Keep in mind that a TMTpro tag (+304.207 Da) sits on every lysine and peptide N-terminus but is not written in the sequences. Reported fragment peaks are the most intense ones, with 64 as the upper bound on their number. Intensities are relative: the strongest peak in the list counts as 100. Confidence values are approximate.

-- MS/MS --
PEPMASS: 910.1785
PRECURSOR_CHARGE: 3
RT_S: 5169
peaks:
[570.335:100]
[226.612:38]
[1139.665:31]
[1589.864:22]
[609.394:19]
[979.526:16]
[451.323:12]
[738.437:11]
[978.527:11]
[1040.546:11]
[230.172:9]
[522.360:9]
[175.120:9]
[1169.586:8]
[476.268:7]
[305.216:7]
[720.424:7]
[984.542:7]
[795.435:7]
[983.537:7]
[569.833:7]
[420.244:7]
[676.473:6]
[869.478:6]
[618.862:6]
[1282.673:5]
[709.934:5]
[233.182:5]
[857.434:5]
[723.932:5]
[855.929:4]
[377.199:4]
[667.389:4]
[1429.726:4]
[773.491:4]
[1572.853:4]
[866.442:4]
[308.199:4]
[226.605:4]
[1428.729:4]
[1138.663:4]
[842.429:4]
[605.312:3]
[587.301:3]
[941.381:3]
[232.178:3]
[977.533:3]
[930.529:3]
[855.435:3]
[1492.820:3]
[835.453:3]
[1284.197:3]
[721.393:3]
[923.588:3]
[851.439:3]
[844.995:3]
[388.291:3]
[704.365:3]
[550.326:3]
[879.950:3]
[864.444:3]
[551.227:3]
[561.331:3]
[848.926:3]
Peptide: DAKTDPPIIEGNMESAK
Match confidence: 0.99
PTMs: only the fixed ones | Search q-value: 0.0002 | From protein: Contactin-1 (Cntn1, P12960) | Residues whose order the peaks leave open: A2-K3, T4-D5, G11-N12
Annotation: {"451.323": "y1", "522.360": "y2", "609.394": "y3", "738.437": "y4", "869.478": "y5", "1040.546": "y7", "1169.586": "y8", "1282.673": "y9", "1492.820": "y11", "1589.864": "y12", "795.435": "y12++", "420.244": "b1", "923.588": "b3", "1139.665": "b5", "570.335": "b5++", "618.862": "b6++", "667.389": "b7++", "723.932": "b8++", "844.995": "b10++", "930.529": "b12++", "720.424": "y4-H2O", "561.331": "b5-H2O++", "308.199": "int PPI", "550.326": "int PPIIE", "305.216": "intact tag"}

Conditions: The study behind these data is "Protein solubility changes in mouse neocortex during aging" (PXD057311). Organism(s): Mus musculus. Recorded for this sample: run type: fraction series; material: neocortex; fraction: basic pH fraction 64. Cleaved with trypsin. Fragment spectra were generated by HCD and measured on Orbitrap Exploris 480.